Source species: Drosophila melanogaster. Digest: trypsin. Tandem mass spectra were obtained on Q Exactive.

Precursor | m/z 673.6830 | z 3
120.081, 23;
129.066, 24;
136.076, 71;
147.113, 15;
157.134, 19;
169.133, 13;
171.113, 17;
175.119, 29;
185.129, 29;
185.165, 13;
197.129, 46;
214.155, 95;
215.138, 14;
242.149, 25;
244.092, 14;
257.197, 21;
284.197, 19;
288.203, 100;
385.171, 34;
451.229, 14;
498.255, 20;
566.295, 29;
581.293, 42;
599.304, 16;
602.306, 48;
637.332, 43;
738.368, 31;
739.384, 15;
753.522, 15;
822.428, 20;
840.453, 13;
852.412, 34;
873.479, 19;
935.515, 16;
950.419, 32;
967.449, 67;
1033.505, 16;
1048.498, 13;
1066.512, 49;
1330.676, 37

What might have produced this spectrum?
QIPTGELTLVDNTAYDLR (secure, 99%)

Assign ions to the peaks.
- 288.203: y2
- 214.155: a2
- 136.076: immonium Y
- 967.449: y8
- 1066.512: y9
- 197.129: int LT-H2O
- 637.332: y5
- 581.293: y10-H2O^2+
- 852.412: y7
- 385.171: int PTGE
- 950.419: y8-NH3
- 738.368: y6
- 175.119: y1
- 566.295: y4
- 242.149: b2
- 498.255: int PTGEL
- 822.428: b8-H2O
- 935.515: b9-H2O
- 599.304: int PTGELT
- 739.384: b7
- 215.138: int LT
- 1048.498: y9-H2O
- 840.453: b8

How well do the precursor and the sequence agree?
Theory gives m/z 673.6846; the error is then -2.4 ppm.

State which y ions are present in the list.
y1, y2, y4, y5, y6, y7, y8 and y9.